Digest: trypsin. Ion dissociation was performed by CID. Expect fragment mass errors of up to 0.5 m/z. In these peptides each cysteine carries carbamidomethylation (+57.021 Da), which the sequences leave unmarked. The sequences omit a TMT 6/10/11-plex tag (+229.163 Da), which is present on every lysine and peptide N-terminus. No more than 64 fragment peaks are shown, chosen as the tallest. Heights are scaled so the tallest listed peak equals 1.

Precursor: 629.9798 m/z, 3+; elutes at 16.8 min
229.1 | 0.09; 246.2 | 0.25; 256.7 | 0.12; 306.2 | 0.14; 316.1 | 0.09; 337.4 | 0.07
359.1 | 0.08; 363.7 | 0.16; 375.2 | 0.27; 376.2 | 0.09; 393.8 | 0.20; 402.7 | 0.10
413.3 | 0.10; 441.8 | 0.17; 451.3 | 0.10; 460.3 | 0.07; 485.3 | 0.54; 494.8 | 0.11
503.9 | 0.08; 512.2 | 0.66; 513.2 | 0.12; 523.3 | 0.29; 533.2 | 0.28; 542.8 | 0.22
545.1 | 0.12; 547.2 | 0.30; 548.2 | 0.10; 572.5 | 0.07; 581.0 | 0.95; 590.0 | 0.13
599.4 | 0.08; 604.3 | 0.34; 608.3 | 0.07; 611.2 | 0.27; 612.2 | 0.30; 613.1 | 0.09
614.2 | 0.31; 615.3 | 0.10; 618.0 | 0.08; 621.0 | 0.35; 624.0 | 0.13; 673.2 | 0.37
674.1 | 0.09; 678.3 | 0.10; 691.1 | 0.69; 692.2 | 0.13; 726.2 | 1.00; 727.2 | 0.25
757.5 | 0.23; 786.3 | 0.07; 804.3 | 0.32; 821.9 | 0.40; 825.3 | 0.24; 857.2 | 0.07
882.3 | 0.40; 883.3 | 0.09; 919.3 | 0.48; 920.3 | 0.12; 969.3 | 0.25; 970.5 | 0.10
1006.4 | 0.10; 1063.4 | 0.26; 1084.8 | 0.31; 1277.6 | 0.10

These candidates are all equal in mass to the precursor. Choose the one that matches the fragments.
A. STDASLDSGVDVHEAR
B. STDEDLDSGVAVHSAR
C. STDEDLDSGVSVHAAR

Answer: A

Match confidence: near certain, 99%
Ion assignments:
229.1,y2-NH3
246.2,y2
256.7,y4++
306.2,y5++
363.7,y6++
375.2,y3
376.2,y3 M+1
413.3,y7++
441.8,y8++
460.3,b7++
485.3,y9++
494.8,b8-H2O++
503.9,b8++
512.2,y4
513.2,y4 M+1
523.3,b9-H2O++
533.2,b3
542.8,y10++
599.4,y11++
604.3,b4
611.2,y5
624.0,prec-H2O+++
673.2,b5-H2O
674.1,b5-H2O M+1
678.3,y13++
691.1,b5
692.2,b5 M+1
726.2,y6
727.2,y6 M+1
757.5,b13++
804.3,b6
821.9,b14++
825.3,y7
857.2,b15++
882.3,y8
883.3,y8 M+1
919.3,b7
920.3,b7 M+1
969.3,y9
970.5,y9 M+1
1006.4,b8
1063.4,b9
1277.6,b11